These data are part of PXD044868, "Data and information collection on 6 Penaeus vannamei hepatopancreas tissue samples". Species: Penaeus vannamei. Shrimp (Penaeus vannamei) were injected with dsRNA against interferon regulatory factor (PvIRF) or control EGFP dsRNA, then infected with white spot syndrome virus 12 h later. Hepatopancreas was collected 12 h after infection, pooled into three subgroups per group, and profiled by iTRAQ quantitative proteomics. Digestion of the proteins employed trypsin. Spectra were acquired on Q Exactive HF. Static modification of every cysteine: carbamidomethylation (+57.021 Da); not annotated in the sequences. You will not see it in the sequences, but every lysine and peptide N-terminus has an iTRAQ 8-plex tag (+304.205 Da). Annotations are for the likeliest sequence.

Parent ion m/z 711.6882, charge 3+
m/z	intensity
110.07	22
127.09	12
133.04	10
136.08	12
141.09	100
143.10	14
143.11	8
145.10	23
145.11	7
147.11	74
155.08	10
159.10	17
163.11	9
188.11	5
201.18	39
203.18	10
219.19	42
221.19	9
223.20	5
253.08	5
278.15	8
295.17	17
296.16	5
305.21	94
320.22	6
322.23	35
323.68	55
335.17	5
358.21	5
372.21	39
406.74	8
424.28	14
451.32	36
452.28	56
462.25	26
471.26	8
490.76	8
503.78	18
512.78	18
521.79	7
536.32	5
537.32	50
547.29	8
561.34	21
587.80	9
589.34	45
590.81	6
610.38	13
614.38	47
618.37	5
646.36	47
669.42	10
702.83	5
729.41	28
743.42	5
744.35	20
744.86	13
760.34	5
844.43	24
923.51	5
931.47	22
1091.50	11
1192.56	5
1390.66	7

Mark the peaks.
b1	452.28
b3^2	323.68
y2	614.38
b3	646.36
b2	589.34
b4^2	372.21
y1	451.32
y3	729.41
b6-H2O^2	462.25
y4	844.43
imm. H	110.07
y5	931.47
a2	561.34
y10^2	744.35
b7-H2O^2	512.78
b2^2	295.17
a1	424.28
GP-CO internal	127.09
imm. Y	136.08
y6	1091.50
imm. C(cam)	133.04
GP internal	155.08
b6^2	471.26
PPT-H2O internal	278.15
y9	1390.66
b7^2	521.79
b6-H2O	923.51
y7	1192.56
b11^2	760.34
a3	618.37
b4	743.42
b10^2	702.83
PPT internal	296.16

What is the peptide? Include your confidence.
1. FHGPPTTCSN(+0.98)DYK, probability 99%

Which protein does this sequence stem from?
Putative antimicrobial peptide (C7M84_024778, A0A3R7PCQ1), residues 424 to 436; the same sequence is also encoded elsewhere (other genes: 7).

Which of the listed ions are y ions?
y1, y2, y3, y4, y5, y6, y7, y9 and y10.

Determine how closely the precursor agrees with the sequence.
Against the calculated m/z of 711.6892, the error is -1.4 ppm.